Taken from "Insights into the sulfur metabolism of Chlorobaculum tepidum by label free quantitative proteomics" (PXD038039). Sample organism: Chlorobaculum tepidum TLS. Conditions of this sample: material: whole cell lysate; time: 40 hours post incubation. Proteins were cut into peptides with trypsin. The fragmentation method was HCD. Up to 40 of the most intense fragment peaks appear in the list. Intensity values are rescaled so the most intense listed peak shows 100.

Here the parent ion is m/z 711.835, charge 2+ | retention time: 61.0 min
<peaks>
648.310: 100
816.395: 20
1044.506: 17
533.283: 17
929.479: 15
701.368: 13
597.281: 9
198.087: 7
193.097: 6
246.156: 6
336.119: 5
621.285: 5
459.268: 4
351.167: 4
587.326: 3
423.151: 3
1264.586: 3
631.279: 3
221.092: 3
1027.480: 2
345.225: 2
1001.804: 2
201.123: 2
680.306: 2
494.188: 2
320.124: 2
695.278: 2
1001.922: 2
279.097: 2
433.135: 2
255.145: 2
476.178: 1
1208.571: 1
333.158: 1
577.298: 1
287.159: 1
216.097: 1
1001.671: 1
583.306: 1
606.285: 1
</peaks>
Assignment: ASGYDLDNQNVAR
How sure: 99%
Other contenders: none
Modified residues: none
Formula: C58H91N19O23
Intensity explained: 38%
Taxon: Chlorobaculum tepidum
Precursor neutral mass: 1421.655 Da
Peak annotations: 246.156 -> y2, 345.225 -> y3, 459.268 -> y4, 587.326 -> y5, 701.368 -> y6, 816.395 -> y7, 929.479 -> y8, 1044.506 -> y9, 1264.586 -> y11, 216.097 -> b3, 494.188 -> b5, 1027.480 -> y9-NH3, 198.087 -> b3-H2O, 476.178 -> b5-H2O, 336.119 -> internal-GYD, 423.151 -> internal-SGYD